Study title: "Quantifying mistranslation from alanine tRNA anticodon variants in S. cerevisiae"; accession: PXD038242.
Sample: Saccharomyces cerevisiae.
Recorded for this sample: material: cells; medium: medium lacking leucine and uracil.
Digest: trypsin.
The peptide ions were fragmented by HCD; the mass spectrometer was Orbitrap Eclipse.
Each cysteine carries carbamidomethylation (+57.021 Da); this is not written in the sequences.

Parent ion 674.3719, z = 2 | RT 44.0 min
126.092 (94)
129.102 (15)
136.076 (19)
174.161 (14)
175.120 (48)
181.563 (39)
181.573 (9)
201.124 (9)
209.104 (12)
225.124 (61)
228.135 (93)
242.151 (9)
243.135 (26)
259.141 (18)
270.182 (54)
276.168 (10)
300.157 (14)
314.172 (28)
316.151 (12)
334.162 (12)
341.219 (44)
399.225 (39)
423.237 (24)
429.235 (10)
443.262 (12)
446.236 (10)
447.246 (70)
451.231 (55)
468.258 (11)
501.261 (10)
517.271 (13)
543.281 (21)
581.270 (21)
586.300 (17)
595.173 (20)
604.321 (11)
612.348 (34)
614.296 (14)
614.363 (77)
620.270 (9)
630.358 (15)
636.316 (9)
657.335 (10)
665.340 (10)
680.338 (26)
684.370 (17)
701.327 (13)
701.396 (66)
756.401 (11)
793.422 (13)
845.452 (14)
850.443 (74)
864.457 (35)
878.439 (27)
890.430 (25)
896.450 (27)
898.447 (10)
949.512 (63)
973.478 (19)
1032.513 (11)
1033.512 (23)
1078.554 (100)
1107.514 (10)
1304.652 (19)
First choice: VK[Acetyl]EVGLVYNER
Reliability: near certain, 98%
Molecular formula: C60H98N16O19 | Mass error: +7.3 ppm | Share of listed intensity explained: 31% | Bonds covered: 7 of 10 | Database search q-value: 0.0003 | From protein: 6-phosphofructo-2-kinase 1 (PFK26, P40433) | Residues: 631-641 | Order not shown by the fragments: V1-K2, Y8-E10
Assignments:
126.092 imm(K(ac)-17)
136.076 imm(Y)
175.120 y1
270.182 b2
399.225 b3
581.270 y4
680.338 y5
793.422 y6
850.443 y7
949.512 y8
1078.554 y9